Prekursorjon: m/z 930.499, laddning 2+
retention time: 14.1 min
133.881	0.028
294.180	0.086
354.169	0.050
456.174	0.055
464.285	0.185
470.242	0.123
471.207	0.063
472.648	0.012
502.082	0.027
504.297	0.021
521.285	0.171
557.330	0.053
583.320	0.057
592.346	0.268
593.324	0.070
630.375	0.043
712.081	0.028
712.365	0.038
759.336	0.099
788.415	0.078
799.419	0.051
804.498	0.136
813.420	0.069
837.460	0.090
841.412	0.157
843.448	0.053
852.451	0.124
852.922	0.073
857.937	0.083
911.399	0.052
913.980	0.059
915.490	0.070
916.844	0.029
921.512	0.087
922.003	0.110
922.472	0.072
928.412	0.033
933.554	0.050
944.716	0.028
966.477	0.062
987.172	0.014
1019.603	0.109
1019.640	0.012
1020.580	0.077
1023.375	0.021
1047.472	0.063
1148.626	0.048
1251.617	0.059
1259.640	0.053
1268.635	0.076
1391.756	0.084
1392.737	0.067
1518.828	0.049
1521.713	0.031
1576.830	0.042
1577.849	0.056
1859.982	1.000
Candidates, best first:
#1 (cam)-VQGGALEESQLVAGVAFK - 0.90
PTMs: carbamidomethylation on the N-terminus | Chemical formula: C82H134N22O27 | Explained intensity: 56% | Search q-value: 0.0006 | Source protein: T-complex protein 1 subunit eta (Cct7, P80313) | Protein positions: 200-217 | Taxon: Mus musculus | Residues whose order the peaks leave open: G4-A5, S9-Q10, L11-V12, A13-G14, V15-A16, F17-K18
Annotation: {"294.180": "y2", "464.285": "y4", "470.242": "b5", "583.320": "b6", "592.346": "y6", "712.365": "b7", "788.415": "y16++", "804.498": "y8", "841.412": "b8", "843.448": "y17-H2O++", "852.451": "y17++", "911.399": "b9-NH3", "1019.603": "y10", "1148.626": "y11", "1251.617": "b12-NH3", "1259.640": "y12-H2O", "1268.635": "b12", "1518.828": "y15", "1859.982": "p"}

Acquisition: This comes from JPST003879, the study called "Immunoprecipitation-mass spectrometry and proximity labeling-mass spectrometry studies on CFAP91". This one is from Mus musculus. Sample conditions: method: nanoLC-MS/MS, timsTOF Pro. Peptides were generated by digestion with trypsin.